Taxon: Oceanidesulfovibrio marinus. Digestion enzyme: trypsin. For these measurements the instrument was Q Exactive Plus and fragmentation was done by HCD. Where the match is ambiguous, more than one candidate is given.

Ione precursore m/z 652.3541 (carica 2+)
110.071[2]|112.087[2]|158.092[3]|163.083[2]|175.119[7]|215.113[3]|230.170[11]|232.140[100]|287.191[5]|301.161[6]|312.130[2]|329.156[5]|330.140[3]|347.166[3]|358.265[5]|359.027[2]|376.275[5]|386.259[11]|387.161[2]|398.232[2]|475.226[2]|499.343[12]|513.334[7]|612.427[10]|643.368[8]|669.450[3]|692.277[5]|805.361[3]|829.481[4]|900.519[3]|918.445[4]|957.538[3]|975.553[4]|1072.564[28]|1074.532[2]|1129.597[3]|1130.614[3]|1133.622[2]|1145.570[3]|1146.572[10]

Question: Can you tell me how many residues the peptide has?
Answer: It contains 11 residues.

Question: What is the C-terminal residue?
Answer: Arginine (R)

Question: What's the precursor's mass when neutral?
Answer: From (m/z − 1.00728) × 2 we get 1302.694 Da.

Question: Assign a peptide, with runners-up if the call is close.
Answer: (+229.16)-GVLLGC(+57.02)AGN(+0.98)GR (confident)

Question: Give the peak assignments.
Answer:
  175.119 y(1) +R
  232.140 y(2) +G
  347.166 y(3) +N(+0.98)
  475.226 y(5) +AG
  692.277 y(7) +GC(+57.02)
  805.361 y(8) +L
  918.445 y(9) +L
  287.191 b(1) +(+229.16)-G
  386.259 b(2) +V
  499.343 b(3) +L
  612.427 b(4) +L
  669.450 b(5) +G
  829.481 b(6) +C(+57.02)
  900.519 b(7) +A
  957.538 b(8) +G
  1072.564 b(9) +N(+0.98)
  158.092 y(1)-NH3
  215.113 y(2)-NH3
  329.156 y(3)-H2O
  330.140 y(3)-NH3
  387.161 y(4)-NH3
  358.265 a(2)
  112.087 imm R-NH3
  230.170 tag ion

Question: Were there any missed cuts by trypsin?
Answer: None present.

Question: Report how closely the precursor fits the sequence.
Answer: The theoretical value, m/z 652.3531, yields a relative error of +1.5 ppm.

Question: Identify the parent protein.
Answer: SDR family oxidoreductase (E8L03_11170, A0ABX6NFR1), residues 155 to 165; it is shared, with other genes numbering 1.